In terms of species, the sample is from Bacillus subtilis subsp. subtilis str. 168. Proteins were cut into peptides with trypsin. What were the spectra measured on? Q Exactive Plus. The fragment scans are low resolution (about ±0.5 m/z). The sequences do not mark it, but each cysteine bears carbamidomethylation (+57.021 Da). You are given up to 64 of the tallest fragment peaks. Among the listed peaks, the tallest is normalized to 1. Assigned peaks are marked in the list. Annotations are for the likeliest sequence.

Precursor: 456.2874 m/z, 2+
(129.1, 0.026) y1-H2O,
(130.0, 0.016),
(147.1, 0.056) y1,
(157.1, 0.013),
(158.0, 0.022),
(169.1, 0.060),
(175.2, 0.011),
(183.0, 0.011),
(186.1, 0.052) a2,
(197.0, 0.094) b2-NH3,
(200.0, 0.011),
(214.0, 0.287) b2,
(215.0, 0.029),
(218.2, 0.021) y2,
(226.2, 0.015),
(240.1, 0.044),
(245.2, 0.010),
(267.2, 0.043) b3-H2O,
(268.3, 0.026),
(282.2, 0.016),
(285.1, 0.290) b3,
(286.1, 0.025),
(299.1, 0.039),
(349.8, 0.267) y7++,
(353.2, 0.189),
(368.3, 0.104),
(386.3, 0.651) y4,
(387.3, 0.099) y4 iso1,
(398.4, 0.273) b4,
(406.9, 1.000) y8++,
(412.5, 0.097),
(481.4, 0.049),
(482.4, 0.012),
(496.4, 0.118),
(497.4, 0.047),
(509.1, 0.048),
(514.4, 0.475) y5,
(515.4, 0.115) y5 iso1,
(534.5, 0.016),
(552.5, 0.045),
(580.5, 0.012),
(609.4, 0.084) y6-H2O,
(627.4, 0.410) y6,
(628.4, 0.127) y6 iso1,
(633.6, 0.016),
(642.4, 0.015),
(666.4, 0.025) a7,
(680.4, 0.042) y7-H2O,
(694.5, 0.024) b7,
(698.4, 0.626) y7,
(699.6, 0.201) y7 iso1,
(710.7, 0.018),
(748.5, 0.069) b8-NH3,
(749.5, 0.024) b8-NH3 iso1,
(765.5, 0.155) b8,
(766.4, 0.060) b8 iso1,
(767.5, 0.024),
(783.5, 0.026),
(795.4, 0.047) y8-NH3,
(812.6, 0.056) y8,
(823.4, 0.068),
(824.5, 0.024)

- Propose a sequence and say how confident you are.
  1. VNALKPAAK, probability 0.99

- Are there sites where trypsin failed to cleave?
  The peptide contains none.

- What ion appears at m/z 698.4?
  Peak m/z 698.4 -> y7: the last 7 residues (ALKPAAK), charge 1+.

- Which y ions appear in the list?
  y1, y2, y4, y5, y6, y7 and y8.

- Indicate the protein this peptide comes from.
  Protein DltD (dltD, P39578), residues 198 to 206.